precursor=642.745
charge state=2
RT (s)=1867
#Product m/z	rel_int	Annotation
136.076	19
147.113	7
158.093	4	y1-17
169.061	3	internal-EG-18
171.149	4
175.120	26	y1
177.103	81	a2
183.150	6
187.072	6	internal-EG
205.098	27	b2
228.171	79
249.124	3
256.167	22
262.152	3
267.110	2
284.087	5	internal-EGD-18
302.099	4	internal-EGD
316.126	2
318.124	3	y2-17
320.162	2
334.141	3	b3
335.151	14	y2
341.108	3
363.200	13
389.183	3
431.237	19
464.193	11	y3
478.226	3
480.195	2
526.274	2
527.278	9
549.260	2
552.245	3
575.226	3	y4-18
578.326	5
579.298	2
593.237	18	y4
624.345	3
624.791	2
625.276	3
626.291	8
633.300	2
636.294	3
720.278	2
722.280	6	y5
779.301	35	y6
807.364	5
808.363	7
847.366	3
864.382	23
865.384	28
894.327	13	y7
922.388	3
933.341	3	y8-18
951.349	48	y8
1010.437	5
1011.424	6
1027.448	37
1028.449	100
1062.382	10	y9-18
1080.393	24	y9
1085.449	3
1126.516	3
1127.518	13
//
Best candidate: GFEGDGEEEC[+57.0215]R
Certainty: 99%
Calculated mass: 1283.4724 Da | Share of listed intensity explained: 42% | Backbone bonds with an ion: 9 of 10 | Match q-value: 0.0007 | Protein match: Dumpy (692894, A0A8R2QU45) | Residues: 194-204 | Measured neutral mass: 1283.475 Da | Order taken from the database: G1-F2

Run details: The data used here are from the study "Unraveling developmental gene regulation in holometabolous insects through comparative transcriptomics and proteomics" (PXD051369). The origin of the sample is Bombyx mori. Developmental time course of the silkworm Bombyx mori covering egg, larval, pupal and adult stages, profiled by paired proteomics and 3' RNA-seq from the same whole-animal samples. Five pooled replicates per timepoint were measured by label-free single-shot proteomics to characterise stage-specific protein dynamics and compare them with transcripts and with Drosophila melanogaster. Recorded for this sample: material: whole animal; time: pupa, day 3 post-pupation; stage: pupa. Digested with trypsin. The fragmentation method was HCD, and the measurements were made on Orbitrap Exploris 480.